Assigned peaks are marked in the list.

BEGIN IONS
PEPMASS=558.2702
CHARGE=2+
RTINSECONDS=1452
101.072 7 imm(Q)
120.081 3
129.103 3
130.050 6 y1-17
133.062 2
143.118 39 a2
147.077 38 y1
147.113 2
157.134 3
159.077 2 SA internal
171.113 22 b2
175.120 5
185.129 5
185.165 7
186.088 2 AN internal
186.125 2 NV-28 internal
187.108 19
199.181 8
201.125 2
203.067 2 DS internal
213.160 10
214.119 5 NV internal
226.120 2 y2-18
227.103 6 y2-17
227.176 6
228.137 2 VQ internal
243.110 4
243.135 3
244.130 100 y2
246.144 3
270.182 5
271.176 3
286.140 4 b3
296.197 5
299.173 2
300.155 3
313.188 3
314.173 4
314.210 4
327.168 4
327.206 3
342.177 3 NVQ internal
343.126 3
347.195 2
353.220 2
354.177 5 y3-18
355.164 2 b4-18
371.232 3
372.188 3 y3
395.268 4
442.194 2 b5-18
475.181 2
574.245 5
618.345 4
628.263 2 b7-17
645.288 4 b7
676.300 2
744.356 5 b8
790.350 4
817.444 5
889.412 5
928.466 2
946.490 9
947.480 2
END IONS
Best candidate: AVDSSANVQPQ - high
Modified residues: none
Bonds covered: 6 of 10
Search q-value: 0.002
Taxon: Marchantia polymorpha
Measured neutral mass: 1114.526 Da
Stretches of unproven order: A1-V2, S4-N7

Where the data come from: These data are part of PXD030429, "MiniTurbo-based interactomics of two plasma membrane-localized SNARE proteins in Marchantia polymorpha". Biological source: Marchantia polymorpha. The proteins were cleaved with trypsin. Spectra from Q Exactive, fragmentation method HCD.